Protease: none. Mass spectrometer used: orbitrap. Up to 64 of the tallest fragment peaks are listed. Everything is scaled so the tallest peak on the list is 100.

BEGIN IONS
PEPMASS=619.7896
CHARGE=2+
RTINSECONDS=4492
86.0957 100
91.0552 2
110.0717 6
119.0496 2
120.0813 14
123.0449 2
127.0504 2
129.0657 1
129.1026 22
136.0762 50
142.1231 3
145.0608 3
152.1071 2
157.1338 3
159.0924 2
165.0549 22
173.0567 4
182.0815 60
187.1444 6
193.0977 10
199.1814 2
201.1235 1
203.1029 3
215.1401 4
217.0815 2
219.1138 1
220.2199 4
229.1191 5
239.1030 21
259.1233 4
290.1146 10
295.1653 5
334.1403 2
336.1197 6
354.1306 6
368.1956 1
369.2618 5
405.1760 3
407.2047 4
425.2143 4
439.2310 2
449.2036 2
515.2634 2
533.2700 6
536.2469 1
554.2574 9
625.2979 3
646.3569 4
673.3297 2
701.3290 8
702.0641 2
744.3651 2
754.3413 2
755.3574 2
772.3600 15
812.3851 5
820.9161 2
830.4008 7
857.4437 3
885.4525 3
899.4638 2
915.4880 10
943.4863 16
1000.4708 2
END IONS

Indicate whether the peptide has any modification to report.
Yes, it carries cyclisation to pyroglutamate on the N-terminus.

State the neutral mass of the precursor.
Applying (m/z − 1.00728) × 2 yields 1237.565 Da.

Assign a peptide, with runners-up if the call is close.
(pyro)-QQKGEFAIDGY - secure

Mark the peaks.
imm L/I 86.10
imm F 120.08
imm Y 136.08
DG-28 internal 145.06
DG internal 173.06
y1 182.08
ID-28 internal 201.12
FA internal 219.11
ID internal 229.12
y2 239.10
GEF internal 334.14
y3-18 336.12
y3 354.13
b3 368.20
GEFA internal 405.18
b4-18 407.20
b4 425.21
y4-18 449.20
b5-18 536.25
b5 554.26
a6 673.33
b6 701.33
a7 744.37
b7-18 754.34
b7 772.36
b8 885.45
b9 1000.47

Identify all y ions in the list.
y1, y2 and y3.

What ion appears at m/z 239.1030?
m/z: 239.1030 | Ion: y2 | Description: the last 2 residues (GY), charge 1+